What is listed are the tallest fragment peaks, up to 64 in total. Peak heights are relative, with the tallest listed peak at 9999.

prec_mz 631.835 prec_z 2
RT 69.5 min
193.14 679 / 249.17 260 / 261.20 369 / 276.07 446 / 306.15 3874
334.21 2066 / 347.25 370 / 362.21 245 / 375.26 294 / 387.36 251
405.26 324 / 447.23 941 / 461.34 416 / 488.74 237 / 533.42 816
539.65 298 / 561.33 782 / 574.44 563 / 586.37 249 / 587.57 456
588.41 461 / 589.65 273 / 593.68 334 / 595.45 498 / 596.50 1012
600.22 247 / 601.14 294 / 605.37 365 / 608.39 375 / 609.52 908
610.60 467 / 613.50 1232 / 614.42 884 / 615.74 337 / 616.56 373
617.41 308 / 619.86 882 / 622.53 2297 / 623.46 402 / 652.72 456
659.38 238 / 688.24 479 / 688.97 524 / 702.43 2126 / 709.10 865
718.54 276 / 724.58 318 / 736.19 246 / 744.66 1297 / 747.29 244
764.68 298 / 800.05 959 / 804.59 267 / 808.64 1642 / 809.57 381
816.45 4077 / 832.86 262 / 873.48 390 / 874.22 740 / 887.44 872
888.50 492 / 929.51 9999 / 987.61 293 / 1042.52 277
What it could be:
1. (cam)-YIINPTVEEK (prob. 85%)
Molecular formula: C57H91N13O19 | Intensity explained: 51% | Backbone bonds with an ion: 7 of 9 | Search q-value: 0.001 | From protein: Polyribonucleotide nucleotidyltransferase (pnp, A6QGH3) | Location: 161-170 | Observed mass: 1261.655 Da
Ions assigned:
y8: 929.51
y7: 816.45
a2: 306.15
y6: 702.43
b2: 334.21
b3: 447.23
a4: 533.42
b4: 561.33
a1: 193.14
y5-NH3: 588.41
y2: 276.07
y5: 605.37
y3: 405.26
b8: 987.61
y9: 1042.52

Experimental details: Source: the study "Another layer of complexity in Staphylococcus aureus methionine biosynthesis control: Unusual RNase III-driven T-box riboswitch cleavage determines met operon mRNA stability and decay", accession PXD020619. The sample was sourced from Staphylococcus aureus subsp. aureus str. Newman. Recorded for this sample: strain: Newman; material: cells; medium: chemically defined medium without methionine; treatment: methionine addition after methionine deprivation; dose: 10 mM methionine; time: 60 min after methionine addition; method: Orbitrap Elite, label-free. Cleavage enzyme: trypsin. These are CID spectra. The fragment scans are low resolution (about ±0.5 m/z).